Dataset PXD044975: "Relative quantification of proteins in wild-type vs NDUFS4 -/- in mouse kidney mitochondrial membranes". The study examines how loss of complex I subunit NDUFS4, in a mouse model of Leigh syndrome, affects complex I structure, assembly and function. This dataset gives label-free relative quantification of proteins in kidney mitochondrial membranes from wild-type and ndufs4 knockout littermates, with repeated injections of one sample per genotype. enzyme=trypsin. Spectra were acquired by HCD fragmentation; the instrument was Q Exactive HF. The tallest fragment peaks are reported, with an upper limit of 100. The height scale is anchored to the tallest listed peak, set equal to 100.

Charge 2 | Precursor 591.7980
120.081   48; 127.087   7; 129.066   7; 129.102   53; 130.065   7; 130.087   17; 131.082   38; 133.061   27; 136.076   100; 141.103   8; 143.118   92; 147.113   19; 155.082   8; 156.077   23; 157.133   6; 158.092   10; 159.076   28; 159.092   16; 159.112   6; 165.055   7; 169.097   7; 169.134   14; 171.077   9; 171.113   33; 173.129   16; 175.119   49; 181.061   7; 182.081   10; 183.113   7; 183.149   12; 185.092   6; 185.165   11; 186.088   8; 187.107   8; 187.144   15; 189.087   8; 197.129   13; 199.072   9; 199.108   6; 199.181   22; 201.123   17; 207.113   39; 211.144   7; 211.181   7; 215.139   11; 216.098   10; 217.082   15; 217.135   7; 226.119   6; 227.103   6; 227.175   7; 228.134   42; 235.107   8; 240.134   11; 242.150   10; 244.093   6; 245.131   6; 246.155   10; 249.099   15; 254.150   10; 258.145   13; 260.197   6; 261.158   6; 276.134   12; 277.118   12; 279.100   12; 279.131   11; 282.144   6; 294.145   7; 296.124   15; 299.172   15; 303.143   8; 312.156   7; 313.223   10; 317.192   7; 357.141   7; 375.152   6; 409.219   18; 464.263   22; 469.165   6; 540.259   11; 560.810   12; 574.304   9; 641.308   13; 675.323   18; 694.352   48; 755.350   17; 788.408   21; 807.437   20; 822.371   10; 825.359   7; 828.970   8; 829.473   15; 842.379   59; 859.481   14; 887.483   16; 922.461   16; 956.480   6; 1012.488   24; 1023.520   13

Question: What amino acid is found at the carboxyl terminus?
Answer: It is arginine (R).

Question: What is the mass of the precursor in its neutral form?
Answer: By the relation M = (m/z − 1.00728) × 2, M is 1181.581 Da.

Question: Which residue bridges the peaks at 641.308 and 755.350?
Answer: Peak-to-peak difference 114.042; matches asparagine (N), residue mass 114.043.

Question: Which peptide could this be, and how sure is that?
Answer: GLGLSNTMYAR
Estimated probability: 0.99

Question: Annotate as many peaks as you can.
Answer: Imm-Y = 136.076 | a2+ = 143.118 | y1-NH3+ = 158.092 | b2+ = 171.113 | y1+ = 175.119 | b3+ = 228.134 | GLS-H2O internal = 240.134 | y2+ = 246.155 | GLS internal = 258.145 | y3+ = 409.219 | y4+ = 540.259 | y5+ = 641.308 | y6+ = 755.350 | y7-NH3+ = 825.359 | y7+ = 842.379 | y9+ = 1012.488

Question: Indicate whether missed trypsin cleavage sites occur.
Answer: No site was missed.

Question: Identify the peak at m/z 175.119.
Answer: At m/z 175.119: y1+, corresponding to the last residue (R), charge 1+.

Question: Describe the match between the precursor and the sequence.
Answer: Expected m/z 591.8004; deviation -4.1 ppm.

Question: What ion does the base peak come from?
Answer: At m/z 136.076 the ion is Imm-Y, which denotes the immonium ion of tyrosine.